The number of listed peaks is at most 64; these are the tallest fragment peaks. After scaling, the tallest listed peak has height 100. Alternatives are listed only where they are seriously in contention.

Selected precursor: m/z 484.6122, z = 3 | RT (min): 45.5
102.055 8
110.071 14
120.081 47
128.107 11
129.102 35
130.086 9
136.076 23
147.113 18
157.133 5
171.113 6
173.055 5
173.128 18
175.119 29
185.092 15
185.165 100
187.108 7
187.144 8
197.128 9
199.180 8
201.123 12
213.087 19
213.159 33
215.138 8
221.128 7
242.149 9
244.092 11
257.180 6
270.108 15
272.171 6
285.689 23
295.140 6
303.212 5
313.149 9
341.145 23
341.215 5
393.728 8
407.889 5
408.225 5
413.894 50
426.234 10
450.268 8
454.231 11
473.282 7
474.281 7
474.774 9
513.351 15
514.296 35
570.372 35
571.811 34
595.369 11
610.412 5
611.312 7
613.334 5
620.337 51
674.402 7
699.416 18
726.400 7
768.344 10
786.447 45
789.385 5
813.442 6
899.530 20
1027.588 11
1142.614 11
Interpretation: LVPDGALSEGPLKR
Estimated confidence: confident
Modified residues: none
Calculated monoisotopic mass: 1450.8144 Da
Error: +0.3 ppm
Matched intensity: 67%
Backbone bonds with an ion: 10 of 13
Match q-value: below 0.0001
Species: Nasonia vitripennis
Precursor neutral mass: 1450.815 Da
Order not shown by the fragments: L1-V2, G5-A6, P11-L12
Identified fragments: {"y1+": 175.119, "y2+": 303.212, "y4+": 513.351, "y4++": 257.180, "y5+": 570.372, "y5++": 285.689, "y6+": 699.416, "y7+": 786.447, "y7++": 393.728, "y8+": 899.530, "y8++": 450.268, "y10+": 1027.588, "y10++": 514.296, "y11+": 1142.614, "y11++": 571.811, "y12++": 620.337, "y12+++": 413.894, "b2+": 213.159, "a2+": 185.165, "internal DG": 173.055, "internal LS-CO": 173.128, "internal PD-CO": 185.092, "internal VP": 197.128, "internal LS": 201.123, "internal PD": 213.087, "internal GAL": 242.149, "internal DGA": 244.092, "internal PDG": 270.108, "internal PDGA": 341.145, "internal PDGAL": 454.231, "imm E": 102.055}

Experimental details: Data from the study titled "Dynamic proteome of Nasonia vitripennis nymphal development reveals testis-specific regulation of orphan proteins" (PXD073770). The sample was taken from Nasonia vitripennis. Proteins were digested with trypsin. The data come from Q Exactive HF.